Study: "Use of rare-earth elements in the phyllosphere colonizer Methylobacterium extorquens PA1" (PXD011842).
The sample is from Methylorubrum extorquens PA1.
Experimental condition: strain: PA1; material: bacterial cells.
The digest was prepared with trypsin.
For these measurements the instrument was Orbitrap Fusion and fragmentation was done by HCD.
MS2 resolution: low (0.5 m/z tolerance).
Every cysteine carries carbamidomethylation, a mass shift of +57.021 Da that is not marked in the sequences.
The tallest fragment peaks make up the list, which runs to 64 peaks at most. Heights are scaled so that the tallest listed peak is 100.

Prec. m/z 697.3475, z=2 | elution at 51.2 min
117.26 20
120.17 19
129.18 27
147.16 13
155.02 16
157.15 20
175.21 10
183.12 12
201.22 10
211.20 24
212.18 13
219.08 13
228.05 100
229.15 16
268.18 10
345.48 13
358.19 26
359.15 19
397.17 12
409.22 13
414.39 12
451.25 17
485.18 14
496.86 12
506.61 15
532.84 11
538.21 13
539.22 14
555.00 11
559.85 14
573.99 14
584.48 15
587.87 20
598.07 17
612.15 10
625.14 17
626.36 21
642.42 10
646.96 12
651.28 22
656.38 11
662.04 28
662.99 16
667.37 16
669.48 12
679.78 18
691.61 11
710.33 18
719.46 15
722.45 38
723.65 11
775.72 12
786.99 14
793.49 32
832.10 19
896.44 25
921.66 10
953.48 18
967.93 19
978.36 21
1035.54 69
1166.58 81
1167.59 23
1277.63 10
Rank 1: VQMGGGAAALEAYR (prob. 99%)
Theoretical neutral mass: 1392.6820 Da
Explained intensity: 40%
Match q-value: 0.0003
Precursor neutral mass: 1392.680 Da
Order not fixed by the main ion series: V1-Q2, G6-A7, A12-Y13
Fragment annotation: 157.15 (y1-H2O), 175.21 (y1), 211.20 (b2-NH3), 228.05 (b2), 397.17 (y7^2+), 409.22 (y3), 538.21 (y4), 651.28 (y5), 722.45 (y6), 793.49 (y7), 921.66 (y9), 978.36 (y10), 1035.54 (y11), 1166.58 (y12), 1167.59 (y12 M+1), 1277.63 (y13-NH3)